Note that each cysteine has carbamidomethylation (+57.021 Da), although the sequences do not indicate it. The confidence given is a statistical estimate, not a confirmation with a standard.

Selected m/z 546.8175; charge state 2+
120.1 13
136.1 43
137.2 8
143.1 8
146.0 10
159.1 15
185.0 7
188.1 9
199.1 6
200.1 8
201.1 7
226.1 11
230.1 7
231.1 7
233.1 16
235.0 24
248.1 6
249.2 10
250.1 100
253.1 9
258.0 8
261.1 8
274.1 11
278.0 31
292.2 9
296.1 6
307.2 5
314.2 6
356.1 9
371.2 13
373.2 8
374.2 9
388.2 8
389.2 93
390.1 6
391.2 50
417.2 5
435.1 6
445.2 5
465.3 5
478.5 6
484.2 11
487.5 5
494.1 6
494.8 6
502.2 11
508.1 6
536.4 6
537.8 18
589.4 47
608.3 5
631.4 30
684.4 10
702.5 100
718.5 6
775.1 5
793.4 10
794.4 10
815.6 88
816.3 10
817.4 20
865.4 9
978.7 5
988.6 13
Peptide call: NYLLSLPHK(+8), 99%
Modifications: a heavy SILAC label on K9 | Molecular formula: C45[13C]6H81N11[15N]2O13 | Monoisotopic mass: 1091.6219 Da | Precursor error: -1.3 ppm | Matched intensity: 62% | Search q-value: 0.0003 | Protein: Mitogen-activated protein kinase 1 (MAPK1, P28482) | Residues: 262-270 | Protein's organism: Homo sapiens | Order not shown by the fragments: H8-K9
Identified fragments: 136.1: immonium Y, 250.1: a2, 261.1: b2-NH3, 274.1: y2-H2O, 278.0: b2, 292.2: y2, 371.2: y3-H2O, 373.2: b3-H2O, 374.2: b3-NH3, 389.2: y3, 390.1: y3 M+1, 391.2: b3, 502.2: y4, 537.8: prec-H2O++, 589.4: y5, 684.4: y6-H2O, 702.5: y6, 815.6: y7, 978.7: y8

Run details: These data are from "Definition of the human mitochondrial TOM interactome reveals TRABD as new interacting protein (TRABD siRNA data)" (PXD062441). Organism of origin: Homo sapiens. The sample: strain: HEK293 Flp-In T-REx; material: whole cell lysate; medium: SILAC DMEM high glucose with 10% dialyzed FBS; time: 72 h after siRNA transfection; silac mix: TRABD siRNA versus non-targeting siRNA. The digestion used trypsin. Data were collected with HCD fragmentation on Orbitrap Ascend. Low-resolution MS/MS; allow 0.5 m/z on fragment masses.